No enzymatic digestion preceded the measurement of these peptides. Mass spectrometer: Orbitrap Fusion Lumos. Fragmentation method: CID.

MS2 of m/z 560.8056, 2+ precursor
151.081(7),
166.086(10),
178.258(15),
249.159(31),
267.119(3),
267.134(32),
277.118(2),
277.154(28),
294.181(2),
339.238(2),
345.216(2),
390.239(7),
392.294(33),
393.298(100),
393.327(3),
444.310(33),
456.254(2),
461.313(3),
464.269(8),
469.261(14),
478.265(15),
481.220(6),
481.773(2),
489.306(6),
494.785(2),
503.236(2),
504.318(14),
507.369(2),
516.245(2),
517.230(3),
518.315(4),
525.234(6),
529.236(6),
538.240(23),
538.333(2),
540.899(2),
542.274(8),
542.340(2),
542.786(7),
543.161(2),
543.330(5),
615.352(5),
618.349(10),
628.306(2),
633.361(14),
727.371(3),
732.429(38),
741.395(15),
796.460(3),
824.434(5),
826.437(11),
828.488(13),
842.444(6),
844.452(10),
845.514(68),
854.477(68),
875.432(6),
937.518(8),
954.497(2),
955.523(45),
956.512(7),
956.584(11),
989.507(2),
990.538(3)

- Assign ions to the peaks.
  166.086 = y(1) +F, 267.134 = y(2) +T, 844.452 = y(7), 277.154 = b(2) +IY, 628.306 = b(5) +VHD, 741.395 = b(6) +L, 854.477 = b(7) +L, 955.523 = b(8) +T, 478.265 = b(8)(2+), 727.371 = y(6)-18, 826.437 = y(7)-18, 989.507 = y(8)-18, 937.518 = b(8)-18, 469.261 = b(8)-18(2+), 249.159 = a(2)

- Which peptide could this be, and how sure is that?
  IYVHDLLTF (99%)
Likely also present: LYIVEPLKF, 2+, precursor 561.33. Ions: 294.181 = y(2), 390.239 = b(3), 489.306 = b(4), 504.318 = y(4), 618.349 = b(5), 633.361 = y(5), 732.429 = y(6), 828.488 = b(7), 845.514 = y(7), 956.584 = b(8)